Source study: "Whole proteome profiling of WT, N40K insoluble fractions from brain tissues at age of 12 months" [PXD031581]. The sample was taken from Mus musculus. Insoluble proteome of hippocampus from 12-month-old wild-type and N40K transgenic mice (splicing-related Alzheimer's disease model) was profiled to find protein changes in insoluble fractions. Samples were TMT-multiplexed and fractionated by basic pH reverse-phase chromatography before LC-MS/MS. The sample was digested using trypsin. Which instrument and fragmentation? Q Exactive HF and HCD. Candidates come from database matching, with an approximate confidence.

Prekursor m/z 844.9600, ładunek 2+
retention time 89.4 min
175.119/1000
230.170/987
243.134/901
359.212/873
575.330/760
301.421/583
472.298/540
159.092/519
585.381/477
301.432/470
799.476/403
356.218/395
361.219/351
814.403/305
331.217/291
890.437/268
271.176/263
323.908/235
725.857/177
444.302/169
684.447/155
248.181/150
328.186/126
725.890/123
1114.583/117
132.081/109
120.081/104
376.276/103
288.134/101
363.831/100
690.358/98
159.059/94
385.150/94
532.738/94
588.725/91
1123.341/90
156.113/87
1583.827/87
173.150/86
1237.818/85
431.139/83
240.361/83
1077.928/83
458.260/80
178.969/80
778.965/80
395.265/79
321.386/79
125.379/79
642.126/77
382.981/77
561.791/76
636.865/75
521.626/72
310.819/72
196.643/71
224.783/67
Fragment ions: [(175.119, "y(1)"), (575.330, "y(4)"), (690.358, "y(5)"), (890.437, "y(7)"), (359.212, "b(1)"), (472.298, "b(2)"), (585.381, "b(3)"), (684.447, "b(4)"), (799.476, "b(5)"), (1114.583, "b(8)"), (271.176, "y(2)-NH3"), (331.217, "a(1)"), (444.302, "a(2)"), (288.134, "int. TW"), (328.186, "int. IVD"), (431.139, "int. DAED"), (159.092, "imm. W"), (230.170, "cleaved tag")]
Peptide matches:
* [TMT6plex]-ELIVDAEDTWIR | 99%
Modified residues: a TMT 6/10/11-plex tag on the N-terminus
Theoretical neutral mass: 1687.8984 Da
Mass error: +4.2 ppm
Matched intensity: 54%
Bond coverage: 8 of 11
Source protein: Tenascin-R (Tnr, Q8BYI9)
Residues: 1084-1095
Observed mass: 1687.905 Da
Order taken from the database: A6-E7, T9-I11